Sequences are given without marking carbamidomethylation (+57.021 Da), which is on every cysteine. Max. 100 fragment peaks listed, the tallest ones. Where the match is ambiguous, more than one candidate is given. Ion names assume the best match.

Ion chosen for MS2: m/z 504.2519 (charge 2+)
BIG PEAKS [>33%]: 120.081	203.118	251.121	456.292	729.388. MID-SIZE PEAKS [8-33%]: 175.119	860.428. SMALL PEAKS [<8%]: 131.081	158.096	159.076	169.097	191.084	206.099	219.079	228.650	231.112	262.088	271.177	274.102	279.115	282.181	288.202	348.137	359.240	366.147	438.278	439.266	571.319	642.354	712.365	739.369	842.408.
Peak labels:
y1 +R	175.119
y2 +L	288.202
y3 +A	359.240
y4 +P	456.292
y4++	228.650
y5 +D	571.319
y6 +A	642.354
y7 +S	729.388
y8 +M	860.428
b2 +FM	279.115
b3 +S	366.147
y2-NH3	271.177
y4-H2O	438.278
y4-NH3	439.266
y7-NH3	712.365
b3-H2O	348.137
a2	251.121
internal SA-CO	131.081
internal SA	159.076
internal PA	169.097
internal MS-CO	191.084
internal MS	219.079
internal SAD	274.102
internal PAL	282.181
imm(F)	120.081
What it could be:
1. FMSADPALR (99%)
PTMs: none
Molecular formula: C44H70N12O13S
Monoisotopic mass: 1006.4906 Da
Precursor error: -1.3 ppm
Backbone bonds with an ion: 8 of 8
From protein: Glutathione S-transferase enzyme with thioredoxin-like domain protein (gst, Q1LDI5)
Location: 104-112

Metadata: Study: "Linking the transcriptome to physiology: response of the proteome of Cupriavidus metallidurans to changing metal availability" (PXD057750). The biological material was derived from Cupriavidus metallidurans CH34. Conditions of this sample: medium: Tris-buffered mineral salt medium with sodium gluconate. The protease used was trypsin. Note that the data were acquired on Orbitrap Exploris 480 with HCD fragmentation.